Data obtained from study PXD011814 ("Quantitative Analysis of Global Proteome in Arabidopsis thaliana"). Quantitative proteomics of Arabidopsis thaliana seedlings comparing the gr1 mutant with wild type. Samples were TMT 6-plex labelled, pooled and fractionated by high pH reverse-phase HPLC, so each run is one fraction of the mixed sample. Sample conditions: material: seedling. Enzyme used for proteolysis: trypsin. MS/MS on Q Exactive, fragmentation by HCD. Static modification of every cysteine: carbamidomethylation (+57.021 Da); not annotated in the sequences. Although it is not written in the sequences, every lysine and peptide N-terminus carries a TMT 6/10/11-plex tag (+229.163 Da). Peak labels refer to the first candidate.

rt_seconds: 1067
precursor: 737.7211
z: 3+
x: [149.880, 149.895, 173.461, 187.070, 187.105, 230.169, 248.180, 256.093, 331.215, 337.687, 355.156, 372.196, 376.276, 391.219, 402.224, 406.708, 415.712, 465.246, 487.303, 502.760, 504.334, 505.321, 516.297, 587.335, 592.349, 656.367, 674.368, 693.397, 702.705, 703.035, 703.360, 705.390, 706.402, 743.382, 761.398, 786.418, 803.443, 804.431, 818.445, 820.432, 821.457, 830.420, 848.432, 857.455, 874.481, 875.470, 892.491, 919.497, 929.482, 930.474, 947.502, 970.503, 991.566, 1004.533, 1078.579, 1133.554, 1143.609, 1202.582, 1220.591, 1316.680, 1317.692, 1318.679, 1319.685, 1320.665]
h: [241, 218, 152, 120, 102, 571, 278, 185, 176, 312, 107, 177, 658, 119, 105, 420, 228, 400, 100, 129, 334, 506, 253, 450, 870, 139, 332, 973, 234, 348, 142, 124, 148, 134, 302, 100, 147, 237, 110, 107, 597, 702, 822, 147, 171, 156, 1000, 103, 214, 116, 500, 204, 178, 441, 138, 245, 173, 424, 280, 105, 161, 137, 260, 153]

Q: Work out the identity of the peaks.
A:
376.276: y1 +K
505.321: y2 +E
592.349: y3 +S
693.397: y4 +T
821.457: y5 +Q
892.491: y6 +A
991.566: y7 +V
1078.579: y8 +S
516.297: b3 +SAQ
587.335: b4 +A
674.368: b5 +S
761.398: b6 +S
848.432: b7 +S
947.502: b8 +V
1004.533: b9 +G
1133.554: b10 +E
1220.591: b11 +S
487.303: y2-H2O
803.443: y5-H2O
804.431: y5-NH3
402.224: y5-H2O²⁺
874.481: y6-H2O
875.470: y6-NH3
743.382: b6-H2O
830.420: b7-H2O
929.482: b8-H2O
930.474: b8-NH3
1202.582: b11-H2O
820.432: a7
187.070: int(GE)
230.169: tag ion

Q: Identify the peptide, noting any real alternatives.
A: SAQASSSVGESVAQTSEK
Estimated confidence: 0.99

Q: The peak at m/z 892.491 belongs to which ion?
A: m/z 892.491: y6, the last 6 residues (AQTSEK), charge 1+.

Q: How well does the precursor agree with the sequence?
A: Compared with the calculated m/z (737.7217), the error amounts to -0.8 ppm.

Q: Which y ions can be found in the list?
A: y1, y2, y3, y4, y5, y6, y7 and y8.

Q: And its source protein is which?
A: Fe-S cluster assembly factor HCF101, chloroplastic (HCF101, Q6STH5), residues 64 to 81.